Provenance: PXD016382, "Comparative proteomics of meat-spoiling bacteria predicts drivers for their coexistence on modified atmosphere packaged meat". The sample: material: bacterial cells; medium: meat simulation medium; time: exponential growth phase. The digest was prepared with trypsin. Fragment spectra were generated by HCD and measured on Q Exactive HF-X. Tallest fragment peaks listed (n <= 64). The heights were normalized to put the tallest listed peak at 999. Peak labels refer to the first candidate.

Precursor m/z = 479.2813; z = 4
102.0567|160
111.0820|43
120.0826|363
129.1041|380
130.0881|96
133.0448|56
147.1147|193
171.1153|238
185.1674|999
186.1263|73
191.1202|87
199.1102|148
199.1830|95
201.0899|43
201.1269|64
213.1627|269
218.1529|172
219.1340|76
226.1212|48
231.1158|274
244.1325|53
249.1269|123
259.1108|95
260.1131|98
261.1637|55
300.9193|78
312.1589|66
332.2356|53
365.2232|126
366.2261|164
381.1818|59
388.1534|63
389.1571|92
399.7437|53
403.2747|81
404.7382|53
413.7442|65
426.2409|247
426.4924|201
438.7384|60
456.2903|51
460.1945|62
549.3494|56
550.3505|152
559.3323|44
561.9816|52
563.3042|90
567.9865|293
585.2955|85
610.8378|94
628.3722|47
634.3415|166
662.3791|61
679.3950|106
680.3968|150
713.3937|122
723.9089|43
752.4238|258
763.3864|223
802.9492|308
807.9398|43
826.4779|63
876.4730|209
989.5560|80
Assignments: y1 = 147.1147, y3 = 332.2356, y4 = 403.2747, y5 = 563.3042, y6 = 634.3415, y7 = 763.3864, y8 = 876.4730, y8^2 = 438.7384, y9 = 989.5560, y10^2 = 559.3323, y13^2 = 723.9089, y14^2 = 752.4238, y15^2 = 802.9492, y16^3 = 567.9865, y16^4 = 426.2409, b2 = 213.1627, y1-H2O = 129.1041, y1-NH3 = 130.0881, a2 = 185.1674, int PTGTID = 585.2955, Imm-E = 102.0567, Imm-C(cam) = 133.0448, y16^4 13C = 426.4924
Leading candidate: VIPTGTIDKIIEAC(+57.02)AGKK, probability 0.99
PTMs: carbamidomethylation on C14 | Molecular formula: C84H148N22O26S | Theoretical neutral mass: 1913.0656 Da | Explained intensity: 53% | Backbone bonds with an ion: 13 of 17 | Taxon: Carnobacterium maltaromaticum | Residues the ladder does not order: V1-I2, T6-D8, G16-K17